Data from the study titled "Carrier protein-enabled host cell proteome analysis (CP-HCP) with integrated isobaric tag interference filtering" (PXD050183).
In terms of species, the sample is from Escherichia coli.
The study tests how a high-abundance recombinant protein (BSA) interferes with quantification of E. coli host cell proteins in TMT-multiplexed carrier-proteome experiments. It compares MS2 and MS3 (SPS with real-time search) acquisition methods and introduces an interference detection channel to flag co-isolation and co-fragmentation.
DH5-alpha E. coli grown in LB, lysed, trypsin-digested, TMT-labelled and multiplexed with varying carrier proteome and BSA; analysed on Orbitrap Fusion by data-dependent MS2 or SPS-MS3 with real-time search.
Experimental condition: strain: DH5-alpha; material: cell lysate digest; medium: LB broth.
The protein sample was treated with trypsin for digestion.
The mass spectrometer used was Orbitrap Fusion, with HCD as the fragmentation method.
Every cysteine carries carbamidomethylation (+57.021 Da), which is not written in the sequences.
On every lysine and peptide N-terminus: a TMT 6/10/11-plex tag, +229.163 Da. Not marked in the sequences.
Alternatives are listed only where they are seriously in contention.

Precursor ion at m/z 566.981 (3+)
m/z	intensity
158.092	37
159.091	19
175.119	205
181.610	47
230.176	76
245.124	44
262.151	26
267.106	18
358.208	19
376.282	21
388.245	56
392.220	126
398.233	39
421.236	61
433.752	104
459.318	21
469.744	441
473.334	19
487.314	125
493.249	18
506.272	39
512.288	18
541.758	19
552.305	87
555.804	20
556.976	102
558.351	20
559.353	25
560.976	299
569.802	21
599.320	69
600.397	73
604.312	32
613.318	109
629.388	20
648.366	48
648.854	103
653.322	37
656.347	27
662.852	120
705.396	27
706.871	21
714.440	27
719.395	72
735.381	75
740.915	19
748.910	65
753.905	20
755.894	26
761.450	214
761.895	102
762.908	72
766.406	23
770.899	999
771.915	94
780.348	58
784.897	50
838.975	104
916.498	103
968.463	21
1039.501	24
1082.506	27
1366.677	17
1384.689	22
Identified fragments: 175.119: y1 | 262.151: y2 | 648.366: y6 | 761.450: y7 | 493.249: y9++ | 656.347: y12++ | 706.871: y13++ | 600.397: b4 | 714.440: b5 | 158.092: y1-NH3 | 245.124: y2-NH3 | 358.208: y3-NH3 | 968.463: y9-NH3 | 1082.506: y10-NH3 | 541.758: y10-NH3++ | 560.976: parent-H2O+++
Assignment: GTVLNSDISSVISR with a sodium ion in place of a proton (+21.982 Da) (unlocalised) (confidence 90%)
Protein: D-ribose pyranase (rbsD, Q8XAW8)
Position in protein: 4-17
Protein's organism: Escherichia coli
Neutral mass: 1697.921 Da